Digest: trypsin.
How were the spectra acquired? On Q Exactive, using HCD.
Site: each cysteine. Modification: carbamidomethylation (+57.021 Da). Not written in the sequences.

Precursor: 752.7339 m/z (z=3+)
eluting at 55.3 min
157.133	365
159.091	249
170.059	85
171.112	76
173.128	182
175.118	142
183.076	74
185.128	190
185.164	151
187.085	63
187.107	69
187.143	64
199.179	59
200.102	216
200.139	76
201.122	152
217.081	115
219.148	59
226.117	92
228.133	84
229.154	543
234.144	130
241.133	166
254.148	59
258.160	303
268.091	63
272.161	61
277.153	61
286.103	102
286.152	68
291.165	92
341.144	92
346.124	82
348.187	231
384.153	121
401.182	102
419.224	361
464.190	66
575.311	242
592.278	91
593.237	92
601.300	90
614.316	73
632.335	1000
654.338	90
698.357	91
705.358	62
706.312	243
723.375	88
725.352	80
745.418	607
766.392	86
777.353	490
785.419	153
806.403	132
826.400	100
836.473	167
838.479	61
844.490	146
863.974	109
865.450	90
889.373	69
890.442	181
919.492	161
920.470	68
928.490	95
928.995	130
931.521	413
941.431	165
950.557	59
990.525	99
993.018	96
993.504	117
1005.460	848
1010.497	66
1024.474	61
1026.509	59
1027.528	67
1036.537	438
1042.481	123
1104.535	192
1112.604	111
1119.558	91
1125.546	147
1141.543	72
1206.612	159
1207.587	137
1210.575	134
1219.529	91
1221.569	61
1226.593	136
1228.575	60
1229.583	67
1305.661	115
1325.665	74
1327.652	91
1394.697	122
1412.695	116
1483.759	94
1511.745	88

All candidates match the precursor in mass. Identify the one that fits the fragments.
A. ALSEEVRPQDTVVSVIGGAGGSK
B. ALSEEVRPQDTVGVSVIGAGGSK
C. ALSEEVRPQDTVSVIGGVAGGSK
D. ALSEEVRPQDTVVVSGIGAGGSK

ALSEEVRPQDTVSVIGGVAGGSK, candidate C.

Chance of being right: 99%
Peak assignments:
157.133 → a2
171.112 → internal IG
173.128 → internal LS-CO
185.128 → b2
187.107 → internal VS
201.122 → internal LS
217.081 → internal SE
226.117 → internal PQ
228.133 → internal IGG
234.144 → y2
254.148 → b3-H2O
272.161 → b3
291.165 → y3
341.144 → internal PQD
346.124 → internal SEE
348.187 → y4
419.224 → y5
575.311 → y7
614.316 → y8-H2O
632.335 → y8
654.338 → b12-H2O^2+
745.418 → y9
785.419 → b7
844.490 → y10
863.974 → y18^2+
865.450 → b8-NH3
919.492 → b18^2+
928.490 → y19^2+
928.995 → y19^2+ M+1
931.521 → y11
993.018 → y20^2+
993.504 → b9-NH3
1027.528 → y21-H2O^2+
1036.537 → y21^2+
1125.546 → b10
1226.593 → b11
1325.665 → b12
1394.697 → b13-H2O
1412.695 → b13
1511.745 → b14